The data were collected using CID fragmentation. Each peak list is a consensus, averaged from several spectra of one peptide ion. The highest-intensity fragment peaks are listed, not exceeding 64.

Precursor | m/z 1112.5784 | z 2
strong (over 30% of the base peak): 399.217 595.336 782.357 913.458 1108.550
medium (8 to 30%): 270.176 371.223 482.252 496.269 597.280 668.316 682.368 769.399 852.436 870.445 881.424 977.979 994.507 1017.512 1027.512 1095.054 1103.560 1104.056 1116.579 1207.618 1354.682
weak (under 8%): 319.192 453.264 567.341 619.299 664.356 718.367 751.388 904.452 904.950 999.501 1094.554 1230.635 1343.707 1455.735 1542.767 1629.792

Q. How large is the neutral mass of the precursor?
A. It comes to 2223.142 Da, via (m/z − 1.00728) × 2.

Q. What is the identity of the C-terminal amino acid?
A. Lysine [K].

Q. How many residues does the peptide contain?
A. The peptide has 21 residues.

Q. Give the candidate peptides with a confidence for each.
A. GLVEPVSSTFVNLVNADYTAK
Assignment confidence: high

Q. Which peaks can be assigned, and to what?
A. y17++ at 913.458, y7 at 782.357, b6 at 595.336, b4 at 399.217, y10 at 1108.550, y18++ at 977.979, b7 at 682.368, y8 at 881.424, prec-NH3++ at 1104.056, b8 at 769.399, b9 at 870.445, b11 at 1116.579, y11 at 1207.618, b3 at 270.176, y5 at 597.280, y9 at 994.507, y6 at 668.316, b10 at 1017.512, prec-H2O++ at 1103.560, y4 at 482.252, b5 at 496.269, a4 at 371.223, b9-H2O at 852.436, y12 at 1354.682, y19++ at 1027.512, y3 at 319.192, b8-H2O at 751.388, b10-H2O at 999.501, y17-NH3++ at 904.950, a6 at 567.341, y13 at 1455.735, y15 at 1629.792, internal PVSSTF at 619.299, b13 at 1343.707, b7-H2O at 664.356, y17-H2O++ at 904.452, y14 at 1542.767

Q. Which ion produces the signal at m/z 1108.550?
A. The signal at m/z 1108.550 is annotated y10: the last 10 residues (NLVNADYTAK), charge 1+.

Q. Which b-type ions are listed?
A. b3, b4, b5, b6, b7, b8, b9, b10, b11 and b13.

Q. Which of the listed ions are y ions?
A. y3, y4, y5, y6, y7, y8, y9, y10, y11, y12, y13, y14, y15, y17, y18 and y19.